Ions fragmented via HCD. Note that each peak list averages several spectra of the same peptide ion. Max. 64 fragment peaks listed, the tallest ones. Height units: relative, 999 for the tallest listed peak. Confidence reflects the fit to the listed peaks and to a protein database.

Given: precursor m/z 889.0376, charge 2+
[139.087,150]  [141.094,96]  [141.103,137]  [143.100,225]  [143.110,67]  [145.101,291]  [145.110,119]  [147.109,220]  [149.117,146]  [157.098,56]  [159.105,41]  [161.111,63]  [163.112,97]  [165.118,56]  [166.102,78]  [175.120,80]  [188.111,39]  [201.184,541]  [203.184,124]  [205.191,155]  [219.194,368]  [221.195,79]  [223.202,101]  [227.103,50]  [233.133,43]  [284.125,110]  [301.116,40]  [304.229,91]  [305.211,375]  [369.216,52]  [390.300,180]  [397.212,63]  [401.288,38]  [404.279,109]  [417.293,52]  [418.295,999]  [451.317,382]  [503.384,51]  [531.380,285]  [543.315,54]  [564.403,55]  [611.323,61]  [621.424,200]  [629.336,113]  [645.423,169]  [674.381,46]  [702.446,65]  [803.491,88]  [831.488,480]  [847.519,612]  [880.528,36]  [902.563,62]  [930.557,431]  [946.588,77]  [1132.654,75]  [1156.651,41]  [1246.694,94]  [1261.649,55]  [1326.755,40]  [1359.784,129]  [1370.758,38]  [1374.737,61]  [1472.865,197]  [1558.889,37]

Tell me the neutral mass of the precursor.
1776.061 Da [(m/z − 1.00728) × 2].

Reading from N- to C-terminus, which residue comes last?
Lysine (K).

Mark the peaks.
227.103 -> PE internal; 284.125 -> PEG internal; 301.116 -> NGE internal; 305.211 -> tag ion; 390.300 -> a1; 397.212 -> PEGL internal; 418.295 -> b1; 451.317 -> y1; 503.384 -> a2; 531.380 -> b2; 564.403 -> y2; 621.424 -> y3; 645.423 -> b3; 702.446 -> b4; 803.491 -> a5; 831.488 -> b5; 847.519 -> y5; 880.528 -> p-NH3^2+; 902.563 -> a6; 930.557 -> b6; 946.588 -> y6; 1132.654 -> y8; 1156.651 -> b8; 1246.694 -> y9; 1326.755 -> b10; 1359.784 -> y10

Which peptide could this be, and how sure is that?
* [iTRAQ8plex]-IINGEVPEGLK[iTRAQ8plex]	secure, 99%